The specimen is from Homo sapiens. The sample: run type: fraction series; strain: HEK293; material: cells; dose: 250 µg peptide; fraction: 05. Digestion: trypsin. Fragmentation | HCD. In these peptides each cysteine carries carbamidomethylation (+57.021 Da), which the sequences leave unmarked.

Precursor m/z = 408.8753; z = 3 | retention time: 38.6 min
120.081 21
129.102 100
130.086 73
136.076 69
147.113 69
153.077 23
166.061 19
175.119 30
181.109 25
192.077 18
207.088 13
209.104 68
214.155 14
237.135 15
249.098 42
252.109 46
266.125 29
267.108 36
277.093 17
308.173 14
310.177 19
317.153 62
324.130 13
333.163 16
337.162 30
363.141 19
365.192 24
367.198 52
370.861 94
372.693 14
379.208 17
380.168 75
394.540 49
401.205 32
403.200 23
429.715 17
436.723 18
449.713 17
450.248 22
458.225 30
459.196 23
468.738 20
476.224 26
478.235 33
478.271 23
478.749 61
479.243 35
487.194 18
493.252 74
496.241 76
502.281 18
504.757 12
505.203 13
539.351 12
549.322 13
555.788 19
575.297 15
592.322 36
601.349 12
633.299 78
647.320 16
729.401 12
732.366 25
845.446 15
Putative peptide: (carb)-AHQLVHEGYK
Confidence: 0.99
Modifications: carbamylation on the N-terminus
Precursor mass error: -0.5 ppm
Matched intensity: 69%
Protein match: Serine/threonine-protein phosphatase 6 catalytic subunit (PPP6C, O00743)
Organism: Homo sapiens
Observed mass: 1223.604 Da
Stretches of unproven order: none
Peak identities:
ion	m/z
y1-H2O	129.102
y1-NH3	130.086
imm(Y)	136.076
y1	147.113
internal VH	237.135
internal HE-H2O	249.098
b2	252.109
internal HQ	266.125
internal HE	267.108
y2	310.177
y5++	317.153
internal HEG	324.130
b3-NH3	363.141
b6++	365.192
y3	367.198
y9+++	370.861
internal HQL	379.208
b3	380.168
precursor-NH3+++	403.200
b7++	429.715
b8-NH3++	449.713
b8++	458.225
b4-NH3	476.224
y4-H2O	478.235
y8-NH3++	478.749
internal HEGY	487.194
b4	493.252
y4	496.241
y9++	555.788
b5-NH3	575.297
b5	592.322
y5	633.299
y6	732.366
y7	845.446